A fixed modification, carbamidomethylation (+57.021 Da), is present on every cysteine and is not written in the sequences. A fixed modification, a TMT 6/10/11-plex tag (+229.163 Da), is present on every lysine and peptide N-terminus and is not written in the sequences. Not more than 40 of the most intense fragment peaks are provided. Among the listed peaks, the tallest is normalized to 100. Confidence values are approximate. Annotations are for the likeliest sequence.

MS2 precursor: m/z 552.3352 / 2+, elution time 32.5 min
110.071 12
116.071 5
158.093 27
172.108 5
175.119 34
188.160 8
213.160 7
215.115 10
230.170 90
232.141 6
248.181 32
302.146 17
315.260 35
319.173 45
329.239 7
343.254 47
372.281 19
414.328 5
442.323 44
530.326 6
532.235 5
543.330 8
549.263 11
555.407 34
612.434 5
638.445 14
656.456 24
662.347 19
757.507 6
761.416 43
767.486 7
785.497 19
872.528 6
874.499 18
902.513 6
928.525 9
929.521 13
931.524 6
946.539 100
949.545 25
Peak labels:
158.09 → y1-NH3
175.12 → y1
213.16 → int(VI)
215.12 → y2-NH3
230.17 → tag ion
232.14 → y2
315.26 → a1
343.25 → b1
414.33 → a2
442.32 → b2
532.24 → y5-NH3
543.33 → p-H2O++
549.26 → y5
555.41 → b3
638.45 → b4-H2O
656.46 → b4
662.35 → y6
761.42 → y7
872.53 → b6
Hits: {"IVITDTGR": "favoured, 80%"}
Observed mass: 1102.656 Da

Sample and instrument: The sample originates from Mus musculus. Proteins were subjected to digestion with trypsin. Fragmentation was carried out by HCD, with LTQ Orbitrap Elite as the instrument.